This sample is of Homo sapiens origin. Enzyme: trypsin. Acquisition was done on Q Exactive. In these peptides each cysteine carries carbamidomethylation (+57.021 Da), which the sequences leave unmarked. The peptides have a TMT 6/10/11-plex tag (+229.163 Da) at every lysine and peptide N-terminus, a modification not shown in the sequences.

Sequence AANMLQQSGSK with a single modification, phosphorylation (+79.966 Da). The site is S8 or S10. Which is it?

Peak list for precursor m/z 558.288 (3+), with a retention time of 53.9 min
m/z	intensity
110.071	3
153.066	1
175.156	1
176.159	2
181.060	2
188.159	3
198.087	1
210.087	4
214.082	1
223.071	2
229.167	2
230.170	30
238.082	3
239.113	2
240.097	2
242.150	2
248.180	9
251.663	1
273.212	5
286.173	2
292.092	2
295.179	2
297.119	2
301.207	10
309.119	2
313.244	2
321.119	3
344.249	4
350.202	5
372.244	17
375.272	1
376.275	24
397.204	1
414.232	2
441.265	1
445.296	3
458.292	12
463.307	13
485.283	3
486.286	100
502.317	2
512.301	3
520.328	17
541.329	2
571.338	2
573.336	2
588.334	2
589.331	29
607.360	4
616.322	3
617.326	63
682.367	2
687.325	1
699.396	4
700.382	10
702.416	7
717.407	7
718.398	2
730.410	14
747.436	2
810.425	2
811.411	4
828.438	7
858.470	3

ion(s): y2 at 463.307 and y3 at 520.328 | fits: S8 | does not fit: S10. The residue carrying it is S8: AANMLQQS[Phospho]GSK.

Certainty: very high
Peak annotations: y1 (376.275), y2 (463.307), y3 (520.328), y4 (687.325), b1 (301.207), b2 (372.244), b3 (486.286), b4 (617.326), b5 (730.410), b6 (858.470), y2-H2O (445.296), y3-H2O (502.317), y3-H2O^2 (251.663), y4-H3PO4^2 (295.179), y5-H3PO4 (717.407), a1 (273.212), a2 (344.249), a3 (458.292), a4 (589.331), a5 (702.416), LQ internal (242.150), tag ion (230.170)